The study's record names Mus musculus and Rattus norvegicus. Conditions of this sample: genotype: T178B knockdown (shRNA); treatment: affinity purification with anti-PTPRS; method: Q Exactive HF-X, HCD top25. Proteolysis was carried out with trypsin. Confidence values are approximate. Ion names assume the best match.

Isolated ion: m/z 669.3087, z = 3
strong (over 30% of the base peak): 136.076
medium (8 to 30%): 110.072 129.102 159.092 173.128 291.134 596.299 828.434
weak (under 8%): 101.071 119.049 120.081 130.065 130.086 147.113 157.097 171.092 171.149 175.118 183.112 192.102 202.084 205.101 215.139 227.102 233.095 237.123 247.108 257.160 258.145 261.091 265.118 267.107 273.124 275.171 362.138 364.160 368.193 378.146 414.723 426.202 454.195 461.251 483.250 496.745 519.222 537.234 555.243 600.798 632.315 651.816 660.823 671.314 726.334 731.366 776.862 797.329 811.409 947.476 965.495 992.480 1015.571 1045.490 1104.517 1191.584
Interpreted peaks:
- 147.113: y1 +K
- 275.171: y2 +Q
- 461.251: y3 +W
- 632.315: y5 +GN
- 828.434: y7 +PV
- 414.723: y7++
- 965.495: y8 +H
- 483.250: y8++
- 1191.584: y10 +PE
- 596.299: y10++
- 660.823: y11++ +E
- 726.334: y12++ +M
- 776.862: y13++ +T
- 291.134: b2 +(fo)-VY
- 454.195: b3 +Y
- 555.243: b4 +T
- 129.102: y1-H2O
- 130.086: y1-NH3
- 257.160: y2-H2O
- 258.145: y2-NH3
- 811.409: y7-NH3
- 651.816: y11-H2O++
- 273.124: b2-H2O
- 537.234: b4-H2O
- 797.329: b6-H2O
- 426.202: a3
- 157.097: internal VG
- 205.101: internal TM-CO
- 227.102: internal EP
- 233.095: internal TM
- 237.123: internal YT-CO
- 247.108: internal YT-H2O
- 261.091: internal ME
- 265.118: internal YT
- 267.107: internal EH
- 362.138: internal TME
- 364.160: internal PEH
- 368.193: internal PVGN
- 101.071: imm Q
- 110.072: imm H
- 136.076: imm Y
- 159.092: imm W
Ranked matches:
  (fo)-VYYTMEPEHPVGNWQK: 85%
Chemical formula: C92H128N22O27S
Calculated monoisotopic mass: 2004.9040 Da
Precursor mass error: +0.1 ppm
Explained intensity: 83%
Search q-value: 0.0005
Order not shown by the fragments: V1-Y2, P7-E8, P10-V11, G12-N13